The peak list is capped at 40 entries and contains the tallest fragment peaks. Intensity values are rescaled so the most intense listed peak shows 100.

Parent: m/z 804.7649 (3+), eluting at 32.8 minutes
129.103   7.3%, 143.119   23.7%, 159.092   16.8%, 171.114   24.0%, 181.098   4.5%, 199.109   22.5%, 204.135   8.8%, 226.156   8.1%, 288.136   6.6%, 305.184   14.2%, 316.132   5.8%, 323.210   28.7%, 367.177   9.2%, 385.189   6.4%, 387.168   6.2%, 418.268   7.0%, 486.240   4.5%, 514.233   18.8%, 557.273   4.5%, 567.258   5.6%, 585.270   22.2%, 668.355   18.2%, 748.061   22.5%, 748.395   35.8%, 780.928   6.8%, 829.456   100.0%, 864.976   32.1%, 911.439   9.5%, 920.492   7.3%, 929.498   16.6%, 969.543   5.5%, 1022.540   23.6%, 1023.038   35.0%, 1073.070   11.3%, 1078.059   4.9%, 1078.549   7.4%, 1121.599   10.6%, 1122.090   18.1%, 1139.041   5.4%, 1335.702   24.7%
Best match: AVPTWEAPPKPGPDQFYLLTGK
Reliability: 0.99
Elemental formula: C115H170N26O31 | Theoretical neutral mass: 2411.2525 Da | Bonds covered: 12 of 21 | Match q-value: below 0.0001 | From protein: Molybdopterin oxidoreductase Fe4S4 domain protein (DEACI_1011, A0A8S0W260) | Protein's organism: Acididesulfobacillus acetoxydans | Measured neutral mass: 2411.273 Da | Order taken from the database: A1-V2, P9-K10, P11-D14, Q15-L18, G21-K22
Ion assignments: y1-H2O (129.10); a2 (143.12); imm W (159.09); b2 (171.11); internal PT-H2O (181.10); internal PT (199.11); y2 (204.14); internal PK (226.16); internal TW (288.14); y3 (305.18); internal WE (316.13); internal PPK (323.21); internal PTW-H2O (367.18); internal PTW (385.19); internal WEA (387.17); y4 (418.27); internal PTWE (514.23); internal PTWEA (585.27); y12 2+ (668.36); y20 3+ (748.06); y20 3+ isotope (748.40); y14 2+ (780.93); y15 2+ (829.46); y16 2+ (864.98); y17-H2O 2+ (920.49); y17 2+ (929.50); y8 (969.54); y18 2+ (1022.54); y18 2+ isotope (1023.04); y19 2+ (1073.07); y12 (1335.70)

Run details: Organism of origin: Acididesulfobacillus acetoxydans. Experimental condition: strain: DSM 29876; material: cells; medium: anoxic basal medium with glycerol and yeast extract; time: mid-exponential phase; treatment: nitrate as electron acceptor (20 mM nitrate). Enzyme: trypsin. Which instrument and fragmentation? Orbitrap Exploris 480 and HCD.